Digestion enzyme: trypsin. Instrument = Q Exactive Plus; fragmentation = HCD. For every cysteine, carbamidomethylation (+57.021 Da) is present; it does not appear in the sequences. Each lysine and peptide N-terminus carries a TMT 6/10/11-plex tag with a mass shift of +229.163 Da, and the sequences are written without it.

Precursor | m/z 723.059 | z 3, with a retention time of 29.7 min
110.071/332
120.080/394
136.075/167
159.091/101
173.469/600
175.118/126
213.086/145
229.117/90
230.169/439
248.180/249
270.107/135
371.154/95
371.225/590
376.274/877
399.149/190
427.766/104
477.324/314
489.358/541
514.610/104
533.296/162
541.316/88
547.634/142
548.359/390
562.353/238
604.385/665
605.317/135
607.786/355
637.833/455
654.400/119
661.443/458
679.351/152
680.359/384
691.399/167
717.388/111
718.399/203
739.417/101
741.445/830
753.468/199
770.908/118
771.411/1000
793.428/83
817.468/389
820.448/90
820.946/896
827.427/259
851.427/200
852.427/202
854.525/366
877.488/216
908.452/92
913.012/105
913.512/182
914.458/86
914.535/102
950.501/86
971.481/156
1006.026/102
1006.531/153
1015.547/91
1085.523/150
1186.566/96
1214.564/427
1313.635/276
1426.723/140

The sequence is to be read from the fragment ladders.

Precursor neutral mass is 2166.155 Da (m/z 723.059, charge state 3+).

y ions read from the C-terminal end; the starting point is water plus a proton (19.018):
y1 376.274: +357.256 = K(+229.16)
y2 489.358: +113.084 = L/I
y3 604.385: +115.027 = D
y4 741.445: +137.060 = H
y5 854.525: +113.080 = L/I
Spacing between the final y ion and MH+: 1312.64 = a gap (residues unknown)

b series, read from the N-terminus, beginning at a proton (1.007):
b? 533.296: +532.289 = possibly M(+15.99) + R, after taking off the terminal +229.16 (order not shown)
b? 680.359: +147.063 = F
b? 827.427: +147.068 = F
b? 914.458: +87.031 = S
b? 971.481: +57.023 = G
b? 1085.523: +114.042 = N
b? 1214.564: +129.041 = E
b? 1313.635: +99.071 = V
b? 1426.723: +113.088 = L/I

These singly charged ions give only part of the sequence: [532.289 Da]FFSGNEVLHDLK. Any L could be I.

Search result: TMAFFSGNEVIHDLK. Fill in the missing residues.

The gap of 532.289 is (+229.16)-TMA, calculated 532.288.
The whole peptide comes to 2166.155 Da, against 2166.155 measured.

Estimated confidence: 0.99
What each peak is: y1 376.274 | y2 489.358 | y3 604.385 | y4 741.445 | y4^2+ 371.225 | y5 854.525 | y5^2+ 427.766 | b3 533.296 | b4 680.359 | b5 827.427 | b6 914.458 | b7 971.481 | b8 1085.523 | b9 1214.564 | b10 1313.635 | b11 1426.723 | a9 1186.566 | internal EV 229.117 | imm. H 110.071 | imm. F 120.080 | tag ion 230.169